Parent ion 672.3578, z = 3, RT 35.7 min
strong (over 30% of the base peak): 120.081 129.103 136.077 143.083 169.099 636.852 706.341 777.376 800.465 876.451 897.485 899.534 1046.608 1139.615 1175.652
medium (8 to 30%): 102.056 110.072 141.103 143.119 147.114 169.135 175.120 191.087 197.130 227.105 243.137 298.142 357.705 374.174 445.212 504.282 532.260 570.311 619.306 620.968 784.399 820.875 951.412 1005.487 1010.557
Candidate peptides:
- DAASRPVSILEVASDVTER	0.99
Modifications: none; Error: +9.2 ppm; Matched intensity: 37%; Bonds covered: 9 of 18; Source protein: histidine kinase (C3Y92_04730, A0A4P6HJF2); Measured neutral mass: 2014.052 Da; Order taken from the database: D1-S8, V16-E18
Assignments: Imm-E (102.056), y1+ (175.120), y4+ (504.282), b11++ (570.311), y5+ (619.306), y6+ (706.341), y7+ (777.376), b8+ (784.399), y8+ (876.451), b9+ (897.485), y9+ (1005.487), b10+ (1010.557), b11+ (1139.615)
Another precursor seems to contribute: APEFVEGVINLR, 2+, precursor 672.38. Ions: b2+ (169.099), b3+ (298.142), b4+ (445.212), y7+ (800.465), y8+ (899.534), y9+ (1046.608), y10+ (1175.652)

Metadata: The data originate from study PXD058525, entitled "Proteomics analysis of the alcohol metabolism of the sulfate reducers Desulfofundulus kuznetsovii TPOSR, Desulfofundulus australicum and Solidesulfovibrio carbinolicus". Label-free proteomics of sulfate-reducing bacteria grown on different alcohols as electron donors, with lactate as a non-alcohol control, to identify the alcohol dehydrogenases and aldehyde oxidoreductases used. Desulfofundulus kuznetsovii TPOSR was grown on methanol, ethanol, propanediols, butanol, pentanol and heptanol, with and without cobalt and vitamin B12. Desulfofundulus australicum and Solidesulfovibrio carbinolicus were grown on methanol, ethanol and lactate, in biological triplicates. The sample: material: cells; genotype: wild type; treatment: electron donor: methanol; dose: 20 mM; medium: sulfate basal medium with cobalt and vitamin B12; time: mid-exponential phase. Peptides were produced with trypsin as the protease. Fragment spectra were generated by HCD and measured on Orbitrap Exploris 480.